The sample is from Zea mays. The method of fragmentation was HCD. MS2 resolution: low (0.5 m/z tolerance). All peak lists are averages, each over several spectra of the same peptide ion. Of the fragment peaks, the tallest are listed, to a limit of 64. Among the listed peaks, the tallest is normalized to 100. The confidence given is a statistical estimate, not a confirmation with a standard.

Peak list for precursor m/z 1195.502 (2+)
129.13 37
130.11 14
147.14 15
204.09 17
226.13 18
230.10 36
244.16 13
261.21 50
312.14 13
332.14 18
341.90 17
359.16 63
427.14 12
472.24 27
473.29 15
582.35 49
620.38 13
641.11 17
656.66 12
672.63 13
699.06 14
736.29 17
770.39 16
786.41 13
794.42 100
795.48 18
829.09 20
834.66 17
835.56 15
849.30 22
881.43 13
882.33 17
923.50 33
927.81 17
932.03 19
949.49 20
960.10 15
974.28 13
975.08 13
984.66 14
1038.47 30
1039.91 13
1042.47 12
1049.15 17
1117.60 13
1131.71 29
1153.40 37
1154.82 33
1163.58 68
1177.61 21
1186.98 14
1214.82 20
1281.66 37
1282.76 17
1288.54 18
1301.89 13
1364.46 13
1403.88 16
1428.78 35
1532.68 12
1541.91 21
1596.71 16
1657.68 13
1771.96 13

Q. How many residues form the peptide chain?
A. 20 residues.

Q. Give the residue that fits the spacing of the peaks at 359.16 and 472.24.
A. The gap comes to 113.08. The residue that fits is leucine or isoleucine (L/I), residue mass 113.08.

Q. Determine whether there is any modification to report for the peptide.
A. Yes, it bears oxidation on M5.

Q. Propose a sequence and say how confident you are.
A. NDEIM(ox)DDLFKDDEPDSYANK
Probability correct: 99%

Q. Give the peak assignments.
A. y1-H2O at 129.13 | y1 at 147.14 | b2 at 230.10 | y2-NH3 at 244.16 | y2 at 261.21 | y3 at 332.14 | b3 at 359.16 | b4 at 472.24 | y5 at 582.35 | y7 at 794.42 | y7 isotope at 795.48 | y14^2 at 829.09 | b7 at 849.30 | y8 at 923.50 | y16^2 at 960.10 | y9 at 1038.47 | y10 at 1153.40 | y11 at 1281.66 | y11 isotope at 1282.76 | y12 at 1428.78 | b13 at 1596.71

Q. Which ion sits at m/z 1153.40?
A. The peak at m/z 1153.40 comes from y10, that is, the last 10 residues (DDEPDSYANK), charge 1+.